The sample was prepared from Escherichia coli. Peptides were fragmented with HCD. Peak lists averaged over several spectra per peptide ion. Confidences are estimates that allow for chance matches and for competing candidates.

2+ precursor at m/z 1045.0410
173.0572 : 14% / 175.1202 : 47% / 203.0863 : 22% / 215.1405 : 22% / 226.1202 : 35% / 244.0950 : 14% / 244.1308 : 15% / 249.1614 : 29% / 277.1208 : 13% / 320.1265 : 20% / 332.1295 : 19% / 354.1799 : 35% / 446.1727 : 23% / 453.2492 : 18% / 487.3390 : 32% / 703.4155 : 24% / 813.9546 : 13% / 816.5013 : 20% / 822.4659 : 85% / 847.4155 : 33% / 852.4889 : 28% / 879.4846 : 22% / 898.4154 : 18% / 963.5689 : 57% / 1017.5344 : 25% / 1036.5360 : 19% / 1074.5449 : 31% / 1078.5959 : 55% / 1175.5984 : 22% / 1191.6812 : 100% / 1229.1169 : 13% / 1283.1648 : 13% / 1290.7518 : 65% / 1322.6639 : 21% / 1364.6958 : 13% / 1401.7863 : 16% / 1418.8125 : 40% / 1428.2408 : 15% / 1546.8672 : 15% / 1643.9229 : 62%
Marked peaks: 175.1202 y(1) | 487.3390 y(4) | 703.4155 y(6) | 816.5013 y(7) | 963.5689 y(8) | 1078.5959 y(9) | 1191.6812 y(10) | 1290.7518 y(11) | 1418.8125 y(12) | 1546.8672 y(13) | 1643.9229 y(14) | 822.4659 y(14)^2 | 879.4846 y(15)^2 | 203.0863 b(2) | 332.1295 b(3) | 446.1727 b(4) | 898.4154 b(8) | 1401.7863 y(12)-NH3 | 813.9546 y(14)-NH3^2 | 1036.5360 parent-NH3^2 | 215.1405 internal-LT | 226.1202 internal-PQ | 244.0950 internal-EN | 354.1799 internal-PQQ | 453.2492 internal-PQQV
Candidate: MAENPQQVLDFLTDLAKR
Probability correct: 0.99
Modified residues: none
Molecular formula: C91H149N25O29S
Monoisotopic mass: 2088.0674 Da
Matched intensity: 74%
Bonds covered: 13 of 17
Protein match: Oligopeptidase A (prlC, P27298)
Residues: 287-304
Protein's organism: Escherichia coli
Order not shown by the fragments: M1-A2, T13-D14, L15-K17